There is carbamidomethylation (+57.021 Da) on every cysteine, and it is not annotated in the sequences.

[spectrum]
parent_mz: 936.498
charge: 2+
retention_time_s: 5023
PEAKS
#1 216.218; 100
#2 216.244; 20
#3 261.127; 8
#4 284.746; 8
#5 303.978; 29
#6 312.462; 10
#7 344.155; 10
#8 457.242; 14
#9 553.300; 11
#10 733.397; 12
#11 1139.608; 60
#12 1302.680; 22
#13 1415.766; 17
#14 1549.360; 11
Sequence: NTAGLLYPSEAPELQIR
Probability correct: 90%
Calculated monoisotopic mass: 1870.9789 Da; Explained intensity: 46%; Bonds covered: 4 of 16; Protein: Trafficking protein particle complex subunit 8 isoform X1 (trappc8, A0AA58BSJ9); Location: 433-449; Residues the ladder does not order: N1-G4, P8-R17
Marked peaks: 261.127 -> int YP, 344.155 -> b4, 457.242 -> b5, 553.300 -> b6-NH3, 733.397 -> b7, 1139.608 -> y10, 1302.680 -> y11, 1415.766 -> y12

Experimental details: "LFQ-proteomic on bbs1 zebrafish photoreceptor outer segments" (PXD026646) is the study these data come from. Taxonomy: Danio rerio. Study of the role of Bbs1/BBSome in zebrafish photoreceptor outer segment protein composition. Outer segments were mechanically isolated and sucrose-gradient enriched from adult (5 month) zygotic bbs1 mutants and wild-type sibling controls (4 pooled samples each) and analysed by label-free quantitative proteomics. Sample details: material: photoreceptor outer segments (retina); genotype: bbs1 knockout; time: adult, 5 months; extract: sucrose gradient enriched outer segments. The peptides come from proteins digested with trypsin. Setup: Q Exactive HF, HCD.